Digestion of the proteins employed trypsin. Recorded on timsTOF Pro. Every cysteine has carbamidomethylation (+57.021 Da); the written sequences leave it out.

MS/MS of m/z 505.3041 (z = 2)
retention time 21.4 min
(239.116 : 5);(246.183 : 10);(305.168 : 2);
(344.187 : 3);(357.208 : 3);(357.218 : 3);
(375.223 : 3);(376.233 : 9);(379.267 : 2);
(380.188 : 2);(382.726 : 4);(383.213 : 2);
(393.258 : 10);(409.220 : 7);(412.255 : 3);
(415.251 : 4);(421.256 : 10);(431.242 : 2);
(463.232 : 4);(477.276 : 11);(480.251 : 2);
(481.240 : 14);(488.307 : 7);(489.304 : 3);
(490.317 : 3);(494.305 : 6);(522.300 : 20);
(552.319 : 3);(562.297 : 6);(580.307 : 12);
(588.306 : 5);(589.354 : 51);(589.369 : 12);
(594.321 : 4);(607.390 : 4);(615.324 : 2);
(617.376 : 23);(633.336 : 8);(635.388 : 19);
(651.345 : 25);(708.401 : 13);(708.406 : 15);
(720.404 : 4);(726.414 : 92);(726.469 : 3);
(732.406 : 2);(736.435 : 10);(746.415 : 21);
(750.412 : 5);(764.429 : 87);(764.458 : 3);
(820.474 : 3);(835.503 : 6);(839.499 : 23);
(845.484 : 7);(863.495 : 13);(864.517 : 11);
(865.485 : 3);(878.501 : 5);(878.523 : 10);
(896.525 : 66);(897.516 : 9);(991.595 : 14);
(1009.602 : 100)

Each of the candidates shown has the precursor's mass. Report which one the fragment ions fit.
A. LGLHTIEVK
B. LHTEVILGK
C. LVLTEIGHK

Answer: A

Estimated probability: 0.99
Identified fragments: HT internal 239.116; y2 246.183; y3-H2O 357.218; y3 375.223; a4 393.258; GLHT internal 409.220; b4 421.256; HTIE internal 481.240; y4 488.307; a5 494.305; b5 522.300; y5 589.354; a6 607.390; b6-H2O 617.376; b6 635.388; y6-H2O 708.406; y6 726.414; a7 736.435; b7-H2O 746.415; b7 764.429; a8 835.503; y7 839.499; b8-H2O 845.484; b8 863.495; y8-H2O 878.501; y8 896.525; prec 1009.602